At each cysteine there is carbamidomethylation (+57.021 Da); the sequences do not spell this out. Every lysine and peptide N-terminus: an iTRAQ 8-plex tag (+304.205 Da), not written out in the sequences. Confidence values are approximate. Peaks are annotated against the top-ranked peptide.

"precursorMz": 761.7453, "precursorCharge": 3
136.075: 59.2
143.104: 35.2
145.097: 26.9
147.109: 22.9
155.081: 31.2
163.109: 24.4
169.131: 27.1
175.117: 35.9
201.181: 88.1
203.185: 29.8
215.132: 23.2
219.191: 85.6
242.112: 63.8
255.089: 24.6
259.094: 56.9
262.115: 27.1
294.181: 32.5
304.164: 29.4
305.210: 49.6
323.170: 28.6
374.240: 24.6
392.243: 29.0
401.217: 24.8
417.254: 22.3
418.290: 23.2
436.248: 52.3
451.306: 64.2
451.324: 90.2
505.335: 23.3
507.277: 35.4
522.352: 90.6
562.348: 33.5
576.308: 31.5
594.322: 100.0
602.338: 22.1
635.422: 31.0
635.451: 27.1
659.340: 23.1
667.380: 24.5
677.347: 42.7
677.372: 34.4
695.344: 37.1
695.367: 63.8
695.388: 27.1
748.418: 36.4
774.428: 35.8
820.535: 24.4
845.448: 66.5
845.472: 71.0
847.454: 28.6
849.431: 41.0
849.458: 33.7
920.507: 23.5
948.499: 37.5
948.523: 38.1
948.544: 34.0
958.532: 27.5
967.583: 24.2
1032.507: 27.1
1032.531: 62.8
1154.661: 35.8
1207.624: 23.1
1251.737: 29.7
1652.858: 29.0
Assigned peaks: 845.448 -> y7; 305.210 -> whole tag; 175.117 -> y1; 1154.661 -> y10; 774.428 -> b5; 562.348 -> b3; 304.164 -> y2; 392.243 -> b1; 958.532 -> y8; 1032.507 -> b7; 401.217 -> y3; 505.335 -> b2
Rank 1: SLGPDEEPPVIPSFLPER, 90%
Mods: only the fixed ones
Formula: C97[13C]7H163N24[15N]O32
Calculated mass: 2282.2101 Da
Explained intensity: 17%
Observed mass: 2282.214 Da

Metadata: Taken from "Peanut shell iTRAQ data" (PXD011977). The analysed material came from Arachis hypogaea. Protein digestion was performed with trypsin. MS instrument: TripleTOF 5600.